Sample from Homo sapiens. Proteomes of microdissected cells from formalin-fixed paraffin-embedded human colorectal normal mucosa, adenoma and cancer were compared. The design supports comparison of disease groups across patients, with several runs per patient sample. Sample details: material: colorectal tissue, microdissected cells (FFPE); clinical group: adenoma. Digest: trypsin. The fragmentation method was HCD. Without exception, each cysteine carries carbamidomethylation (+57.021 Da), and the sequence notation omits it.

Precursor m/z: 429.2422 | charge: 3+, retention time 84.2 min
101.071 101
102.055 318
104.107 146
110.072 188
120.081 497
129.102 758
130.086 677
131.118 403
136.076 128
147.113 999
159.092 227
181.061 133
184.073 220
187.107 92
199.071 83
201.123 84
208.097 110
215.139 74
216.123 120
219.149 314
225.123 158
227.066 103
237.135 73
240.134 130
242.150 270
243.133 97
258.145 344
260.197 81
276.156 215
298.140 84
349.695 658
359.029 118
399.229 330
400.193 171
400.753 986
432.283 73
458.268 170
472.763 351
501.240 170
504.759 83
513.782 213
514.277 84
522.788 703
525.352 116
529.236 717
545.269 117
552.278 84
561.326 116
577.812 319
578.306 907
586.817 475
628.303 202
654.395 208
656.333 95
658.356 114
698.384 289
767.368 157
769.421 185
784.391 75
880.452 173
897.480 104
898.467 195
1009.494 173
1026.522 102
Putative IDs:
  LQEDLRAAIEK (99%)
Precursor error: +0.8 ppm
Backbone bonds with an ion: 7 of 10
From protein: Nucleolar pre-ribosomal-associated protein 1 (URB1, O60287)
Protein's organism: Homo sapiens
Measured neutral mass: 1284.705 Da
What each peak is:
101.071 101 immonium Q
102.055 318 immonium E
104.107 146 unassigned
110.072 188 unassigned
120.081 497 unassigned
129.102 758 y1-H2O
130.086 677 y1-NH3
131.118 403 unassigned
136.076 128 unassigned
147.113 999 y1
159.092 227 unassigned
181.061 133 unassigned
184.073 220 unassigned
187.107 92 unassigned
199.071 83 unassigned
201.123 84 unassigned
208.097 110 unassigned
215.139 74 internal IE-CO
216.123 120 unassigned
219.149 314 unassigned
225.123 158 b2-NH3
227.066 103 unassigned
237.135 73 unassigned
240.134 130 unassigned
242.150 270 b2
243.133 97 internal IE
258.145 344 y2-H2O
260.197 81 unassigned
276.156 215 y2
298.140 84 unassigned
349.695 658 unassigned
359.029 118 unassigned
399.229 330 unassigned
400.193 171 unassigned
400.753 986 y7++
432.283 73 unassigned
458.268 170 y8++
472.763 351 unassigned
501.240 170 unassigned
504.759 83 unassigned
513.782 213 y9-H2O++
514.277 84 unassigned
522.788 703 y9++
525.352 116 unassigned
529.236 717 unassigned
545.269 117 unassigned
552.278 84 unassigned
561.326 116 unassigned
577.812 319 y10-H2O++
578.306 907 y10-NH3++
586.817 475 y10++
628.303 202 unassigned
654.395 208 unassigned
656.333 95 unassigned
658.356 114 unassigned
698.384 289 unassigned
767.368 157 unassigned
769.421 185 unassigned
784.391 75 unassigned
880.452 173 b8-NH3
897.480 104 b8
898.467 195 unassigned
1009.494 173 unassigned
1026.522 102 unassigned